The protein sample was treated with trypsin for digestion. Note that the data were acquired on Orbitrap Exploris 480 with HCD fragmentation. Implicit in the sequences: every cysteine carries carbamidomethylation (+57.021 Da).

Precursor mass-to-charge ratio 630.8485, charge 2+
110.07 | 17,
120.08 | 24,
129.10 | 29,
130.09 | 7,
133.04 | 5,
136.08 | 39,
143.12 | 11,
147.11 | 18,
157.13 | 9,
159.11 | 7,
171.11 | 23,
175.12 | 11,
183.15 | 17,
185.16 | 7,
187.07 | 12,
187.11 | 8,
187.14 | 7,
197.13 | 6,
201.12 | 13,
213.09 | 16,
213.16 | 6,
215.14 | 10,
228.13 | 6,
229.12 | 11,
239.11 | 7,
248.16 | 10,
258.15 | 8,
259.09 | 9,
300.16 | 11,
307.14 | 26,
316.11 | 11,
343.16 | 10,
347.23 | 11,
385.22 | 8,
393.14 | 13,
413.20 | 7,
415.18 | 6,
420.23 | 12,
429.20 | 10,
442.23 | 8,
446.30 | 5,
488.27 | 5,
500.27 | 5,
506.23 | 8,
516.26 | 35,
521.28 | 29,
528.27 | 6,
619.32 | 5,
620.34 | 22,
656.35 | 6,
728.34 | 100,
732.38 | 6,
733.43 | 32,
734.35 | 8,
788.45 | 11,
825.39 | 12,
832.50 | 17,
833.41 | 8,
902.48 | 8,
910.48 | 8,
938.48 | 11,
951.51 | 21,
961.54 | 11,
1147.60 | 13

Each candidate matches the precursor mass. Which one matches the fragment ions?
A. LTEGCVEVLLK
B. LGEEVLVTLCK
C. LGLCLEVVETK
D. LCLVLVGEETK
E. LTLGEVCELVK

It's B: LGEEVLVTLCK.

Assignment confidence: very strong, 99%
Marked peaks: 129.10 -> y1-H2O | 130.09 -> y1-NH3 | 133.04 -> immonium C(cam) | 143.12 -> a2 | 147.11 -> y1 | 171.11 -> b2 | 300.16 -> b3 | 307.14 -> y2 | 316.11 -> internal GEE | 415.18 -> internal GEEV | 420.23 -> y3 | 429.20 -> b4 | 500.27 -> a5 | 521.28 -> y4 | 528.27 -> b5 | 620.34 -> y5 | 733.43 -> y6 | 832.50 -> y7 | 961.54 -> y8 | 1147.60 -> y10